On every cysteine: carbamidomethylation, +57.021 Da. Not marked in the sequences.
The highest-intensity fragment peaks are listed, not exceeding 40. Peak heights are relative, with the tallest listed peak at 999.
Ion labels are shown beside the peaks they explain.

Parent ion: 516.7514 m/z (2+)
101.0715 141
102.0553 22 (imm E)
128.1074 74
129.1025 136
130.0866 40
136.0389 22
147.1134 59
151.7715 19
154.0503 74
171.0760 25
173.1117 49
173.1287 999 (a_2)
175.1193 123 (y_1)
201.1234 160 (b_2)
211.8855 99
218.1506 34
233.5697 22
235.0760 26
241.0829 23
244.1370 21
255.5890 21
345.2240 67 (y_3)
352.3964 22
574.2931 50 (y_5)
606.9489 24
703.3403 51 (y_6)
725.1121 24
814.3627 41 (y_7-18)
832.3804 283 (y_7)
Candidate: TVEENDAVR
Posterior probability: 99%
Modified residues: none
Mass error: -0.1 ppm
Explained intensity: 65%
Source protein: 3-hydroxyacyl-CoA dehydrogenase/enoyl-CoA hydratase family protein (H16_A0461, Q0KEG0)
Protein's organism: Cupriavidus necator

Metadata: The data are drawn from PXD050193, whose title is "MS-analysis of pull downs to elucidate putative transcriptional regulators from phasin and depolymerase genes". The sample was taken from Cupriavidus necator H16. The digestion used trypsin. Which instrument? Q Exactive HF. Fragment peaks have been charge-reduced to 1+ wherever their charge could be determined.